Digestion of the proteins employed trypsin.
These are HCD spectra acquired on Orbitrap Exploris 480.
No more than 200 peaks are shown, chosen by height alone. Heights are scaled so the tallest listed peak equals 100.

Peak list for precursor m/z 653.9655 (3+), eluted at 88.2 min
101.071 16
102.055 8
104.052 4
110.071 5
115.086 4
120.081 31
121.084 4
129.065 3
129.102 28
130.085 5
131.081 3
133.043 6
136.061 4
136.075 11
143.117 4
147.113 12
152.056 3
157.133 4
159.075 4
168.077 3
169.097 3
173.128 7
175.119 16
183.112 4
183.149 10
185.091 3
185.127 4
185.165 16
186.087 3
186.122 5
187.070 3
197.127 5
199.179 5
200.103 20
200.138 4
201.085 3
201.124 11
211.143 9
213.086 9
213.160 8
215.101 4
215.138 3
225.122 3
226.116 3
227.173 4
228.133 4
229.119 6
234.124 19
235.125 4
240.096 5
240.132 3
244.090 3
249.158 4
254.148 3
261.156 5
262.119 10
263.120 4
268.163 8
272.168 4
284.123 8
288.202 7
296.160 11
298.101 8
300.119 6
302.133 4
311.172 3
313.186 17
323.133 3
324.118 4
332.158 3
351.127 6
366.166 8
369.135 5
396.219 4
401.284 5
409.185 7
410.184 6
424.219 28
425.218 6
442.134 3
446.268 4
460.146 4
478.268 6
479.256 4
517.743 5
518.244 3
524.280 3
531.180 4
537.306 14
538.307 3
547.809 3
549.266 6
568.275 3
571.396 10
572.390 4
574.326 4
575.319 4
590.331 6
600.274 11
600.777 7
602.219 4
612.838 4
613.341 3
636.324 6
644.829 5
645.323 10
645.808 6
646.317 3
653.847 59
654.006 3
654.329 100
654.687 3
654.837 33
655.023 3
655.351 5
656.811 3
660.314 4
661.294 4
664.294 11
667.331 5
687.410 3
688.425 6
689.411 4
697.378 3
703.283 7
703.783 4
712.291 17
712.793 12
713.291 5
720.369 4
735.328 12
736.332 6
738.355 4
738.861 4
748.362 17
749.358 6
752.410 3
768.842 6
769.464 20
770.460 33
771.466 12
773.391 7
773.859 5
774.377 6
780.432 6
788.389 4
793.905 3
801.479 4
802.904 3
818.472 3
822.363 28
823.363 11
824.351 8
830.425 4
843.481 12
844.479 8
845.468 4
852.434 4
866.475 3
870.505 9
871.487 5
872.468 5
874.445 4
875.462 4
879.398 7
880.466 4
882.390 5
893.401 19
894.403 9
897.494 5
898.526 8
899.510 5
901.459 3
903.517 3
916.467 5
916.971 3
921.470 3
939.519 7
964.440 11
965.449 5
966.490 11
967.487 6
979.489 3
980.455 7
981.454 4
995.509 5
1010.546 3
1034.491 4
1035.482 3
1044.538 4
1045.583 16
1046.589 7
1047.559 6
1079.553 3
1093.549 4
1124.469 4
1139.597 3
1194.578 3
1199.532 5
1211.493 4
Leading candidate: (pyro)-QLAQLPDSC(cam)AASADC(cam)LEK
Conf.: 0.99
Could also be: nothing close
PTMs: cyclisation to pyroglutamate on the N-terminus, carbamidomethylation on C9 and carbamidomethylation on C15 | Formula: C80H130N22O31S2 | Theoretical neutral mass: 1958.8714 Da | Error: +1.7 ppm | Matched intensity: 25% | Cleavages seen: 13 of 17 | Order taken from the database: Q1-L2, P6-D7, C15-E17
Fragment assignments: 424.219 = b4 | 822.363 = y7 | 129.102 = y1-18 | 893.401 = y8 | 313.186 = int(LAQ) | 712.291 = y13^2 | 101.071 = Imm-Q | 537.306 = b5 | 147.113 = y1 | 735.328 = y6 | 712.793 = y13^2 isotope | 823.363 = y7 isotope | 296.160 = b3 | 964.440 = y9 | 664.294 = y5 | 894.403 = y8 isotope | 268.163 = a3 | 824.351 = y15-17^2 | 102.055 = Imm-E | 703.283 = y13-18^2 | 300.119 = int(PDS) | 768.842 = y14^2 | 549.266 = y4 | 736.332 = y6 isotope | 133.043 = Imm-C(cam) | 425.218 = b4 isotope | 713.291 = y13^2 2nd isotope | 130.085 = y1-17 | 197.127 = a2 | 965.449 = y9 isotope | 1124.469 = y10 | 460.146 = int(PDSC(cam)) | 602.219 = int(PDSC(cam)AA) | 1211.493 = y11 | 703.783 = y13-18^2 isotope | 538.307 = b5 isotope | 225.122 = b2